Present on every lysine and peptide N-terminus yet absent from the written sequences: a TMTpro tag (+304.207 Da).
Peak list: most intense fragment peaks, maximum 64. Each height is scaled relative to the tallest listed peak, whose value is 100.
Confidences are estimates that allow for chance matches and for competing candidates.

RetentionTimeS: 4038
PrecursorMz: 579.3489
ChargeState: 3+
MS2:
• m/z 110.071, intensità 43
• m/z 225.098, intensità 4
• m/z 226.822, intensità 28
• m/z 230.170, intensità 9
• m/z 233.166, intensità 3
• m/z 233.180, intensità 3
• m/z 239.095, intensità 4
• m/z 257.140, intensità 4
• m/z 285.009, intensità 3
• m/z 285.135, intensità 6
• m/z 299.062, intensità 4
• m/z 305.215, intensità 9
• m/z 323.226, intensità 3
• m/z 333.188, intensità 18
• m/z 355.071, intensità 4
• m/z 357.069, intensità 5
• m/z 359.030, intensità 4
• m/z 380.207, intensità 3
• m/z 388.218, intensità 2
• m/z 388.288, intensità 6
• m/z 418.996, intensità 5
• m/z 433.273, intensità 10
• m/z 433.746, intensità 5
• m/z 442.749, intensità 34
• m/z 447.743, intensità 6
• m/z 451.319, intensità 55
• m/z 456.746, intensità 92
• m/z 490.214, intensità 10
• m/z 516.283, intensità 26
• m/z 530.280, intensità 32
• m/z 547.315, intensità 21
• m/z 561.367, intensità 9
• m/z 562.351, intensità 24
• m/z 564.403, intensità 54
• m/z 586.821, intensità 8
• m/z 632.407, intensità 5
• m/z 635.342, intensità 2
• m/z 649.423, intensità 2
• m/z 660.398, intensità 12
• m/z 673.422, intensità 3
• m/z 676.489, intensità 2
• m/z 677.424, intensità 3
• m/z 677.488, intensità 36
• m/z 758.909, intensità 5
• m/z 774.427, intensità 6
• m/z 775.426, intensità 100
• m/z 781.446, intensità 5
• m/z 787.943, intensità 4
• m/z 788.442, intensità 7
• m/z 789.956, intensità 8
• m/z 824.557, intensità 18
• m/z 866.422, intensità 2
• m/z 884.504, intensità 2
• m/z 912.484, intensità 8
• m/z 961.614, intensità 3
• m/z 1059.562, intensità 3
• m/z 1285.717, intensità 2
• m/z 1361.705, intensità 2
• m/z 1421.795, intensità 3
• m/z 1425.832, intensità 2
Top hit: QNLDHFIIK
Confidence: 0.99
Precursor mass error: -1.7 ppm | Backbone bonds with an ion: 8 of 8 | From protein: 5'-nucleotidase (Bd3551, Q6MHJ1) | Measured neutral mass: 1735.025 Da
What each peak is: 110.071 imm. H; 257.140 internal-HF-CO; 285.135 internal-HF; 305.215 tag ion; 433.273 b_1; 447.743 b_5-H2O^2; 451.319 y_1; 456.746 b_5^2; 530.280 b_6^2; 547.315 b_2; 564.403 y_2; 586.821 b_7^2; 632.407 a_3; 660.398 b_3; 677.488 y_3; 775.426 b_4; 824.557 y_4; 912.484 b_5; 961.614 y_5; 1059.562 b_6; 1285.717 b_8

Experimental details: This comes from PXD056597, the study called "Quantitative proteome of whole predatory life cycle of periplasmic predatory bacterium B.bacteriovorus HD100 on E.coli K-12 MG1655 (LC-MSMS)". Taxon: Bdellovibrio bacteriovorus HD100. Recorded for this sample: strain: HD100 and K-12 MG1655; material: cell pellet; genotype: wild type; medium: Ca/HEPES buffer. Enzyme: trypsin. The instrument in this experiment was Orbitrap Fusion Lumos.